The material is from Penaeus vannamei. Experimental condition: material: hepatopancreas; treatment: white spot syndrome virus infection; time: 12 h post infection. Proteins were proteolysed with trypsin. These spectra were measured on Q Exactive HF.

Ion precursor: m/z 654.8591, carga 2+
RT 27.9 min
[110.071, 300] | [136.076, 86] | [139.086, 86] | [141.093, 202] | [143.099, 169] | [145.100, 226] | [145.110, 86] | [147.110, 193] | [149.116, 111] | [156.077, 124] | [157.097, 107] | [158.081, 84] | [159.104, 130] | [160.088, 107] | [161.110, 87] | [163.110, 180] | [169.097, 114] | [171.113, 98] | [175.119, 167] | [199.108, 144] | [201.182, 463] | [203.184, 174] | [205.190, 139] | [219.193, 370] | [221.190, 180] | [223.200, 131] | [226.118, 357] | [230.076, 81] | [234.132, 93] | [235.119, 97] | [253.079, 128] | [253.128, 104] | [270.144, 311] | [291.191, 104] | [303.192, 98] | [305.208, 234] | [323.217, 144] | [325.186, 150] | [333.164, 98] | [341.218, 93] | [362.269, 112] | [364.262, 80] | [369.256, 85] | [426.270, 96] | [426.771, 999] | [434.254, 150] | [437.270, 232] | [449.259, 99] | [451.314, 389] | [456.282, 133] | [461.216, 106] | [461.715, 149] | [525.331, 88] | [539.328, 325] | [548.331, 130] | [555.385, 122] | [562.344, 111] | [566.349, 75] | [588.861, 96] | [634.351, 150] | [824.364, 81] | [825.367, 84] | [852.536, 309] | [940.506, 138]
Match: TPAVTC[Carbamidomethyl]LDK[iTRAQ8plex]
Est. probability: 0.65
Next best: anything else (0.35)
Interpreted peaks: 451.314 y1 +K[iTRAQ8plex]; 566.349 y2 +D; 940.506 y5 +TC[Carbamidomethyl]L; 199.108 b2 +TP; 270.144 b3 +A; 548.331 y2-H2O; 171.113 a2